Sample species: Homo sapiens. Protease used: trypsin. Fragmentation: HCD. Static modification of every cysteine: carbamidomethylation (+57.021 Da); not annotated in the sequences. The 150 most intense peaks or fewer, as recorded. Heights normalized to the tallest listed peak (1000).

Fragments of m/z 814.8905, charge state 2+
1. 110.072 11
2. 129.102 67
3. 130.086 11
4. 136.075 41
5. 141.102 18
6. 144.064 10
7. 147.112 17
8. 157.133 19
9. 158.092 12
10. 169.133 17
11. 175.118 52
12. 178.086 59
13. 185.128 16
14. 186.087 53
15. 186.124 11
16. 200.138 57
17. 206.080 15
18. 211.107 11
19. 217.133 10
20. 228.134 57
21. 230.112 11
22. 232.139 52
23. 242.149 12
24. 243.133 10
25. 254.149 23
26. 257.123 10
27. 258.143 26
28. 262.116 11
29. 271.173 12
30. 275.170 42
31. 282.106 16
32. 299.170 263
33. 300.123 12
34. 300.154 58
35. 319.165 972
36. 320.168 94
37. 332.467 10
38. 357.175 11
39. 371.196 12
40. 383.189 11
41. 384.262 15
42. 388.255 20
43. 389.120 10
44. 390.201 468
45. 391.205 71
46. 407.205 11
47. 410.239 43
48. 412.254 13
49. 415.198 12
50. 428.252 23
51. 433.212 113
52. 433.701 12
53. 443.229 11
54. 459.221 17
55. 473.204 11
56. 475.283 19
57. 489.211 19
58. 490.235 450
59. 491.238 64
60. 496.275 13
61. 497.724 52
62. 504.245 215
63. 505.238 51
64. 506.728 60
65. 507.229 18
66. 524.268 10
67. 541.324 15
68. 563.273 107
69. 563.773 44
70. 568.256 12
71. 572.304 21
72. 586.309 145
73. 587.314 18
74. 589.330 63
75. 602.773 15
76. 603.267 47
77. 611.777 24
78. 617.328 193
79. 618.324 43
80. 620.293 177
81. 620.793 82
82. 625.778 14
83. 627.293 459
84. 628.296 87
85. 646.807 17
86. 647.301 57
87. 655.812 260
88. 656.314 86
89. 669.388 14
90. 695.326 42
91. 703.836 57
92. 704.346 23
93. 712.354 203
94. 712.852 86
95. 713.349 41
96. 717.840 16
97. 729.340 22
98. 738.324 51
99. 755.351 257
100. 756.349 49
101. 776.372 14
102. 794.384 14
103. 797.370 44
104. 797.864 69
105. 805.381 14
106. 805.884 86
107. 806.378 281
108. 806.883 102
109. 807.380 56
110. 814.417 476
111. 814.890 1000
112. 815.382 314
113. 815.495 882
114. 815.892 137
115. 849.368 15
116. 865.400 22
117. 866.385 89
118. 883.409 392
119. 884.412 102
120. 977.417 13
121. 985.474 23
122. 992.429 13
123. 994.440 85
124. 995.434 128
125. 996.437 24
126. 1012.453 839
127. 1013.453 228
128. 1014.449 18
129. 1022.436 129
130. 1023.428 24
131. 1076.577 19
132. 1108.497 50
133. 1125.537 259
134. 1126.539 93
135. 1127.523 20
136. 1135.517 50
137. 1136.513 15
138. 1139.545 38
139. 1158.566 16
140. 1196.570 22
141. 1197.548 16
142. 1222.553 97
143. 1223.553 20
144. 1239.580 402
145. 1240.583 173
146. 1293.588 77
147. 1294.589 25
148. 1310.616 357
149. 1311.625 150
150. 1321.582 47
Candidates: {"[Acetyl]-YLANIEQQHGNSGR": "99%"}
Modifications: acetylation on the N-terminus; Calculated mass: 1627.7703 Da; Cleavages seen: 13 of 13; Protein's organism: Homo sapiens; Residues whose order the peaks leave open: none
Explained peaks: [(814.890, "parent 2+"), (319.165, "b2"), (1012.453, "y9"), (390.201, "b3"), (627.293, "y6"), (490.235, "y5"), (1239.580, "y11"), (883.409, "y8"), (1310.616, "b11"), (806.378, "parent-NH3 2+"), (299.170, "LAN internal"), (655.812, "b11 2+"), (1125.537, "y10"), (755.351, "y7"), (1013.453, "y9 isotope"), (504.245, "b4"), (712.354, "y13 2+"), (617.328, "b5"), (620.293, "y11 2+"), (1240.583, "y11 isotope"), (1311.625, "b11 isotope"), (995.434, "y9-NH3"), (433.212, "y4"), (563.273, "y10 2+"), (884.412, "y8 isotope"), (806.883, "parent-NH3 2+ isotope"), (1222.553, "y11-NH3"), (320.168, "b2 isotope"), (1126.539, "y10 isotope"), (866.385, "y8-NH3"), (628.296, "y6 isotope"), (712.852, "y13 2+ isotope"), (805.884, "parent-H2O 2+"), (656.314, "b11 2+ isotope"), (994.440, "y9-H2O"), (620.793, "y11 2+ isotope"), (1293.588, "b11-NH3"), (391.205, "b3 isotope"), (491.238, "y5 isotope"), (589.330, "a5"), (506.728, "y9 2+"), (178.086, "a1"), (200.138, "NI-CO internal"), (228.134, "NI internal"), (647.301, "b11-NH3 2+"), (703.836, "y13-NH3 2+"), (807.380, "parent-NH3 2+ 2nd isotope"), (186.087, "AN internal"), (175.118, "y1"), (497.724, "y9-H2O 2+"), (232.139, "y2"), (738.324, "y7-NH3"), (756.349, "y7 isotope"), (563.773, "y10 2+ isotope"), (136.075, "imm(Y)"), (713.349, "y13 2+ 2nd isotope"), (1139.545, "b9"), (1294.589, "b11-NH3 isotope"), (996.437, "y9-NH3 isotope"), (611.777, "y11-NH3 2+"), (729.340, "b6-NH3"), (865.400, "y8-H2O"), (1196.570, "b10"), (1223.553, "y11-NH3 isotope"), (157.133, "LA-CO internal"), (507.229, "y9 2+ isotope"), (1014.449, "y9 2nd isotope"), (646.807, "b11-H2O 2+"), (185.128, "LA internal"), (206.080, "b1"), (412.254, "LANI internal"), (158.092, "y1-NH3"), (357.175, "NIE internal"), (110.072, "imm(H)"), (473.204, "y5-NH3"), (243.133, "IE internal"), (257.123, "QQ internal")]